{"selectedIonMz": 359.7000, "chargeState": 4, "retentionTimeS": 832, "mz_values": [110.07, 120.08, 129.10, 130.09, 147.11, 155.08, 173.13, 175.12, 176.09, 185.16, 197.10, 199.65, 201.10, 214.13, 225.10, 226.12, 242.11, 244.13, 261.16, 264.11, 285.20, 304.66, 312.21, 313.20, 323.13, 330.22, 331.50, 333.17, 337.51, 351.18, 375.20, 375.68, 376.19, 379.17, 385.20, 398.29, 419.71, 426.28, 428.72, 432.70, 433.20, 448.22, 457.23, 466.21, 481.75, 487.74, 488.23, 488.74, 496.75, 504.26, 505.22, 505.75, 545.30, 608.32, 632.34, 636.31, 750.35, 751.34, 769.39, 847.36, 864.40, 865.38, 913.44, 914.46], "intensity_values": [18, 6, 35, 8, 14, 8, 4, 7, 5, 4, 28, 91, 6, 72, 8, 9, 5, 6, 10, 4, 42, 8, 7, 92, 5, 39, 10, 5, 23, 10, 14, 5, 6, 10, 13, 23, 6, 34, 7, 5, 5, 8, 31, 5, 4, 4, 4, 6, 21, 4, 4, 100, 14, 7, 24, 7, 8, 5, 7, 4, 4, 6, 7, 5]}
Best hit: GRVIPGSHSGINNK 99%
Theoretical neutral mass: 1434.7692 Da
Explained intensity: 70%
Observed mass: 1434.771 Da
Identified fragments:
505.75,y10 2+
313.20,b3
214.13,b2
285.20,a3
129.10,y1-H2O
426.28,b4
457.23,y9 2+
197.10,b2-NH3
632.34,y6
337.51,y10 3+
398.29,a4
496.75,y10-H2O 2+
110.07,immonium H
375.20,y3
147.11,y1
545.30,y5
385.20,y7 2+
261.16,y2
379.17,int(PGSH)
130.09,y1-NH3
225.10,int(SH)
155.08,int(PG)
448.22,y9-H2O 2+
428.72,y8 2+
769.39,y7
913.44,y9
244.13,y2-NH3
376.19,y7-H2O 2+
419.71,y8-H2O 2+
466.21,int(PGSHS)
242.11,int(PGS)

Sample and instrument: Fragmented using HCD. Origin: chemical peptide synthesis.